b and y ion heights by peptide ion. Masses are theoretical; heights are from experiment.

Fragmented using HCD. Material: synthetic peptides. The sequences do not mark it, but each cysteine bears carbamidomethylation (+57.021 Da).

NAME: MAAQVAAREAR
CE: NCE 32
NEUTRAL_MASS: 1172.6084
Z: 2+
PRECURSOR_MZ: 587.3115
(175.119,32) = y1
(203.085,26) = b2
(246.156,100) = y2
(274.122,13) = b3
(337.191,3) = y6(2+)
(375.199,7) = y3
(386.725,2) = y7(2+)
(402.181,16) = b4
(450.754,5) = y8(2+)
(486.273,13) = y9(2+)
(501.249,7) = b5
(521.791,12) = y10(2+)
(531.300,1) = y4
(572.286,2) = b6
(602.337,3) = y5
(673.374,9) = y6
(772.442,6) = y7
(799.424,6) = b8
(928.467,62) = b9
(999.504,19) = b10
(1042.575,1) = y10

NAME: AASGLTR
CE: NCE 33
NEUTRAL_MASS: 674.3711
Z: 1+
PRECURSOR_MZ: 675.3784
(175.119,100) = y1
(276.167,19) = y2
(287.135,30) = b4
(400.219,33) = b5
(501.267,12) = b6
(533.304,8) = y5

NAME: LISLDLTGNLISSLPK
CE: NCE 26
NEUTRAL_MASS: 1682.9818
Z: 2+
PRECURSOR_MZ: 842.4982
(147.113,3) = y1
(227.175,60) = b2
(244.166,74) = y2
(314.207,40) = b3
(357.250,14) = y3
(427.292,5) = b4
(444.282,13) = y4
(515.301,2) = y10(2+)
(531.314,50) = y5
(542.318,44) = b5
(571.843,2) = y11(2+)
(629.356,2) = y12(2+)
(644.398,23) = y6
(655.403,12) = b6
(685.898,4) = y13(2+)
(729.414,11) = y14(2+)
(756.450,8) = b7
(757.482,12) = y7
(785.956,3) = y15(2+)
(813.472,2) = b8
(871.525,17) = y8
(927.515,7) = b9
(928.546,97) = y9
(1029.594,100) = y10
(1040.599,9) = b10
(1142.678,40) = y11
(1153.683,4) = b11
(1240.715,5) = b12
(1257.705,60) = y12
(1327.747,2) = b13
(1370.789,13) = y13
(1440.831,4) = b14
(1457.821,44) = y14

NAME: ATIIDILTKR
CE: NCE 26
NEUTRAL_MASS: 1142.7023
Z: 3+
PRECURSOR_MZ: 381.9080
(173.092,23) = b2
(175.119,5) = y1
(259.176,2) = y4(2+)
(303.214,3) = y2
(315.719,16) = y5(2+)
(373.232,26) = y6(2+)
(404.262,21) = y3
(429.774,100) = y7(2+)
(486.316,71) = y8(2+)
(517.346,31) = y4
(536.840,22) = y9(2+)
(630.430,21) = y5
(745.457,80) = y6
(858.541,24) = y7

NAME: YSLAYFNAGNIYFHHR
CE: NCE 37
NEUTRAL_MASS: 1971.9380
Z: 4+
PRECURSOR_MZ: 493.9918
(175.119,39) = y1
(225.122,8) = y3(2+)
(251.103,16) = b2
(298.656,7) = y4(2+)
(312.178,49) = y2
(364.187,16) = b3
(372.190,2) = y9(3+)
(380.188,22) = y5(2+)
(435.224,18) = b4
(436.730,10) = y6(2+)
(449.237,48) = y3
(493.751,6) = y7(2+)
(522.262,16) = y8(2+)
(557.781,7) = y9(2+)
(596.305,69) = y4
(598.287,8) = b5
(614.802,7) = y10(2+)
(759.369,100) = y5
(872.453,16) = y6
(986.495,5) = y7
(1043.517,14) = y8

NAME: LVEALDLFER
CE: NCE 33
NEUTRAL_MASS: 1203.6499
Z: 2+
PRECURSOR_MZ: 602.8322
(175.119,10) = y1
(213.160,44) = b2
(304.162,5) = y2
(342.202,12) = b3
(413.239,7) = b4
(451.230,13) = y3
(564.314,33) = y4
(679.341,35) = y5
(792.425,27) = y6
(863.462,40) = y7
(992.505,100) = y8
(1091.573,8) = y9

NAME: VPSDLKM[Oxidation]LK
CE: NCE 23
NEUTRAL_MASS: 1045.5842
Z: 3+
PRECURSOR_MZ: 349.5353
(147.113,3) = y1
(197.128,1) = b2
(260.197,2) = y2
(324.709,18) = y5(2+)
(382.223,1) = y6(2+)
(399.187,4) = b4
(407.232,3) = y3
(425.739,9) = y7(2+)
(474.265,100) = y8(2+)
(535.327,4) = y4
(648.411,3) = y5
(763.438,6) = y6
(850.470,9) = y7

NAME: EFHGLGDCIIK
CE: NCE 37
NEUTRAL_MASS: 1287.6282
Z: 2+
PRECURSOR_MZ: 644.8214
(147.113,100) = y1
(260.197,65) = y2
(277.118,3) = b2
(373.281,11) = y3
(414.177,61) = b3
(438.236,4) = y8(2+)
(458.685,3) = b8(2+)
(471.199,30) = b4
(506.766,62) = y9(2+)
(533.312,30) = y4
(580.300,2) = y10(2+)
(584.283,20) = b5
(641.304,6) = b6
(648.339,5) = y5
(705.360,31) = y6
(756.331,29) = b7
(818.444,21) = y7
(875.466,95) = y8
(916.362,46) = b8
(1012.524,17) = y9
(1029.446,11) = b9
(1142.530,3) = b10

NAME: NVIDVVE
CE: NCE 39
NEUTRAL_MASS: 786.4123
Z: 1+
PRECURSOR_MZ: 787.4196
(148.060,3) = y1
(214.119,100) = b2
(247.129,12) = y2
(327.203,20) = b3
(442.230,46) = b4
(541.298,9) = b5
(640.366,1) = b6

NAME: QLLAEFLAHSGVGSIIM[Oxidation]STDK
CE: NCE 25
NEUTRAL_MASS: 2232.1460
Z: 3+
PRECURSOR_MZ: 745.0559
(242.150,23) = b2
(355.234,11) = b3
(412.215,4) = y7(2+)
(484.242,6) = y9(2+)
(597.255,6) = y5
(674.332,11) = y13(2+)
(709.851,17) = y14(2+)
(710.339,28) = y6
(766.393,23) = y15(2+)
(823.423,6) = y7
(839.927,43) = y16(2+)
(904.448,51) = y17(2+)
(910.455,6) = y8
(939.967,64) = y18(2+)
(967.477,28) = y9
(996.509,100) = y19(2+)
(1053.051,4) = y20(2+)
(1123.566,6) = y11
(1210.598,9) = y12

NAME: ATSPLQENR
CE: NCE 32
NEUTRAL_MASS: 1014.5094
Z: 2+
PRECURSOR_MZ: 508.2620
(173.092,16) = b2
(175.119,42) = y1
(289.162,15) = y2
(330.177,4) = y5(2+)
(378.704,99) = y6(2+)
(418.204,22) = y3
(422.220,34) = y7(2+)
(546.263,68) = y4
(659.347,38) = y5
(756.400,100) = y6
(843.432,60) = y7